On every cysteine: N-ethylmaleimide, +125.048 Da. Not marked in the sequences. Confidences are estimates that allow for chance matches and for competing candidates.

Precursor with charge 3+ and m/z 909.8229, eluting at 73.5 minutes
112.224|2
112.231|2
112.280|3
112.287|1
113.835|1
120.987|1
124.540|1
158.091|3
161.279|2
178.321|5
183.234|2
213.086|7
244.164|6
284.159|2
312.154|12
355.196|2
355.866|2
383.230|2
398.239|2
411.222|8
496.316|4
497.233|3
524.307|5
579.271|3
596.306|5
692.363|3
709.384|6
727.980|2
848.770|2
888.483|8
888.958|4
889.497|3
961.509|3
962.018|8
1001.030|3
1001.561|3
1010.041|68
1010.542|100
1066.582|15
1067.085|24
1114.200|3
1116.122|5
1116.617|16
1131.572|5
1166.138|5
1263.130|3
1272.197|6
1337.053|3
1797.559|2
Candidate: NAPDVVLPPPAERPSAIDTSLLTEPK (tentative)
Observed mass: 2726.447 Da
Ions assigned: 158.091 = a2 | 244.164 = y2 | 312.154 = internal PDV | 355.196 = y3-H2O | 411.222 = internal PDVV | 497.233 = b5 | 524.307 = internal PDVVL | 579.271 = b6-NH3 | 596.306 = b6 | 692.363 = b7-NH3 | 709.384 = b7 | 961.509 = y18++ | 962.018 = b19-H2O++ | 1001.030 = y19-H2O++ | 1010.041 = y19++ | 1010.542 = y19++ iso1 | 1066.582 = y20++ | 1067.085 = y20++ iso1 | 1116.122 = y21++ | 1116.617 = y10

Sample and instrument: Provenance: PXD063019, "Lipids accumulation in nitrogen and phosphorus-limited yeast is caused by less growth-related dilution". Species listed for the study: Yarrowia lipolytica and Rhodotorula toruloides. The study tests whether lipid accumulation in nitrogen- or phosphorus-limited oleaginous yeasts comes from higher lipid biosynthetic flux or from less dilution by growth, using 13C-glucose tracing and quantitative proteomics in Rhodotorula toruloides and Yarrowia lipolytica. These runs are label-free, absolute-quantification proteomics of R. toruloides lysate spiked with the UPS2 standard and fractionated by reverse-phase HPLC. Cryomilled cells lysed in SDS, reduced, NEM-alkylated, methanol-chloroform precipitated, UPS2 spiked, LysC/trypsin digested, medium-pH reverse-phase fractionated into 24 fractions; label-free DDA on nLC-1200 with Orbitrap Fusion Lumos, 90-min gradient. Sample details: strain: IFO0880; material: cells; method: label-free data-dependent acquisition, Orbitrap Fusion Lumos. Cleavage enzyme: trypsin. The fragments were produced by HCD.